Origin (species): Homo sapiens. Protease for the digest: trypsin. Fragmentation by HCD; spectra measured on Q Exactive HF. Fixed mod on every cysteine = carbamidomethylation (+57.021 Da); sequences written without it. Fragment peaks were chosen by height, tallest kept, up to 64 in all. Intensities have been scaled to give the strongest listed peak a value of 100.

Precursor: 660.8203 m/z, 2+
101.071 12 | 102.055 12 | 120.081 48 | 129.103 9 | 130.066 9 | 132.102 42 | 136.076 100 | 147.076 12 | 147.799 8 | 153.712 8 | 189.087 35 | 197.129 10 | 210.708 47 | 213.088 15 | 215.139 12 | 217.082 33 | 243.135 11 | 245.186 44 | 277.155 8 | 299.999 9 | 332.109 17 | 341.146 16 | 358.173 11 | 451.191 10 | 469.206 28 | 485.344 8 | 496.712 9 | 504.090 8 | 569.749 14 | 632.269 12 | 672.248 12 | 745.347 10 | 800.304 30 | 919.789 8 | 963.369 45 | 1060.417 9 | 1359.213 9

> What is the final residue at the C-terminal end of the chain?
The residue is leucine or isoleucine (L/I).

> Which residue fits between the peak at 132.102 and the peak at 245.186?
The observed gap, 113.084, agrees with the residue mass of leucine or isoleucine (L/I), 113.084.

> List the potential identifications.
SEDPDQQYLIL
Match confidence: 0.99

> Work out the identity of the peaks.
101.071 (imm(Q)) | 102.055 (imm(E)) | 132.102 (y1) | 136.076 (imm(Y)) | 189.087 (a2) | 213.088 (internal DP) | 217.082 (b2) | 245.186 (y2) | 277.155 (internal YL) | 332.109 (b3) | 341.146 (internal PDQ) | 469.206 (internal PDQQ) | 632.269 (internal PDQQY) | 672.248 (b6) | 745.347 (internal PDQQYL) | 800.304 (b7) | 963.369 (b8)

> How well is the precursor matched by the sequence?
The theoretical m/z is 660.8195, which gives an error of +1.2 ppm.

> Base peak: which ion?
The peak at m/z 136.076 is imm(Y): the immonium ion of tyrosine.

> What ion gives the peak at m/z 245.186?
m/z 245.186 is identified as y2, representing the last 2 residues (IL), charge 1+.

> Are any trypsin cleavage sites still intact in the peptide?
No site was missed.